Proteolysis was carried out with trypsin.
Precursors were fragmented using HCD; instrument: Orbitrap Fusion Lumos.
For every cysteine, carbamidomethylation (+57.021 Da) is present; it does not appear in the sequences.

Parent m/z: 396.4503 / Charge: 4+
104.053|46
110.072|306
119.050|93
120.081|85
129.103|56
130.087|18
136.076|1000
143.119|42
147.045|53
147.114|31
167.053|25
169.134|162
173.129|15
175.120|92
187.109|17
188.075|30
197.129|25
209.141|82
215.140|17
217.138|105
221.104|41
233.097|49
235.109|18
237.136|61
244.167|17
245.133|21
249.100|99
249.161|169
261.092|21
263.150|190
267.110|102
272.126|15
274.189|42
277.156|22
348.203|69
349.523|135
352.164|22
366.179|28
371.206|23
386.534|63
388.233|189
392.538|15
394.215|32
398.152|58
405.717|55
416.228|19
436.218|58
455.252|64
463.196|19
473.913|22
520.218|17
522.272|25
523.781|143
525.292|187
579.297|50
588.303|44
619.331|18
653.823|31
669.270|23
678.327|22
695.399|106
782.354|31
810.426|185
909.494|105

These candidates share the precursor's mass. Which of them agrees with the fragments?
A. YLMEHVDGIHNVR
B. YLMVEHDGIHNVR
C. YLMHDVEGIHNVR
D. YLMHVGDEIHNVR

Answer: A
Ion matches (b and y): 19 for A, 15 for B, 13 for C and 11 for D.

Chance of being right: 0.99
Interpreted peaks:
imm Y 136.076
imm H 110.072
y4++ 263.150
y3+ 388.233
y4+ 525.292
y7+ 810.426
a2+ 249.161
y9++ 523.781
y9+++ 349.523
y6+ 695.399
internal LM-CO 217.138
y8+ 909.494
internal EH 267.110
internal EH-H2O 249.100
y1+ 175.120
internal HV-CO 209.141
y6++ 348.203
y8++ 455.252
internal HV 237.136
internal MEH 398.152
y11+++ 436.218
y7++ 405.717
y10-H2O++ 579.297
internal ME-CO 233.097
imm M 104.053
y10++ 588.303
y2+ 274.189
y11++ 653.823
internal EHV 366.179
y3-NH3+ 371.206
internal HVD 352.164
y12+++ 473.913
b2+ 277.156
internal ME 261.092
internal LM 245.133
internal VDG 272.126
y10+++ 392.538